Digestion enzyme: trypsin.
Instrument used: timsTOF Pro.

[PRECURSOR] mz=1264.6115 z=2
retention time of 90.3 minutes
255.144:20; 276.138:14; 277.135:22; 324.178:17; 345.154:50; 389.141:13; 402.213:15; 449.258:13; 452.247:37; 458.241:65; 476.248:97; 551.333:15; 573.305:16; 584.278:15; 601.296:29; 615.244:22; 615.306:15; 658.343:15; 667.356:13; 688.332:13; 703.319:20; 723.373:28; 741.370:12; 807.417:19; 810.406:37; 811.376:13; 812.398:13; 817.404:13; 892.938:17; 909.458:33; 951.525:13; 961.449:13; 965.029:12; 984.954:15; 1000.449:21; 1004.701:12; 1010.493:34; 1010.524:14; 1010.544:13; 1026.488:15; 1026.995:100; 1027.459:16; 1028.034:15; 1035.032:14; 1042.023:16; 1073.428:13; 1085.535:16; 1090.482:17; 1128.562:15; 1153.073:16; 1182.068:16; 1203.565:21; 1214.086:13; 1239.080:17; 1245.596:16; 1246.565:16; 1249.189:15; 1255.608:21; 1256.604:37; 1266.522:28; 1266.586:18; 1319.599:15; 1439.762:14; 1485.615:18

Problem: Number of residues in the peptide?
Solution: Number of residues: 23.

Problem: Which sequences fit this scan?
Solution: FQSIPDC(+57.02)LELDSLTVSGDVTFGK, firm

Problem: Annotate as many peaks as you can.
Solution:
  452.247 y4
  723.373 y7
  810.406 y8
  909.458 y9
  1010.524 y10
  1026.995 y19^2+
  276.138 b2
  476.248 b4
  573.305 b5
  688.332 b6
  961.449 b8
  1090.482 b9
  1203.565 b10
  1182.068 y22-18^2+
  345.154 b3-18
  458.241 b4-18
  1255.608 p-18^2+
  615.244 internal-PDC(+57.02)LE

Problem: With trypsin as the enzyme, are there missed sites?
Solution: Count: 0.